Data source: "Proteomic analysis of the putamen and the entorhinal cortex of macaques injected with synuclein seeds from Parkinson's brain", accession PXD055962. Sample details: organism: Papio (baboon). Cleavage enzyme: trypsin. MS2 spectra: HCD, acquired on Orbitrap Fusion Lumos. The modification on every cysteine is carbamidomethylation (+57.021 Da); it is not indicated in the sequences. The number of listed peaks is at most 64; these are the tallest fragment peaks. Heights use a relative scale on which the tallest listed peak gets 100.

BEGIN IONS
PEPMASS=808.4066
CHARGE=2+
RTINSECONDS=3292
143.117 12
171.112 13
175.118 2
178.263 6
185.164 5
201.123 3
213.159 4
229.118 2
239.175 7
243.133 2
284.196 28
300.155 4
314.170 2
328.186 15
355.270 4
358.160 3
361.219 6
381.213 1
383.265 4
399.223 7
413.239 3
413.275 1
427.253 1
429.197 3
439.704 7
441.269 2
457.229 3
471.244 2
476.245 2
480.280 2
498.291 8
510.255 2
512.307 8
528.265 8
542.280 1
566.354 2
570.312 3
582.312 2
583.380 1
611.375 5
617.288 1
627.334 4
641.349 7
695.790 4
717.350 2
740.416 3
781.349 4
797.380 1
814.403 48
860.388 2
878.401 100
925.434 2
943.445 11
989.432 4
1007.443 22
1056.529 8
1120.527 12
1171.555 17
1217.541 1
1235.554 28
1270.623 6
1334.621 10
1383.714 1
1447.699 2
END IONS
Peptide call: (ac)-SVLDALWEDRDVR
Conf.: strong, 90%
Elemental formula: C70H110N20O24
Theoretical neutral mass: 1614.8002 Da
Bond coverage: 5 of 12
From protein: Bardet-Biedl syndrome 5 protein homolog (KLHL41, A0A096NZB9)
Neutral mass: 1614.799 Da
What each peak is:
b5: 528.265
b6: 641.349
b4: 457.229
a2: 201.123
y1: 175.118
b2: 229.118
b5-H2O: 510.255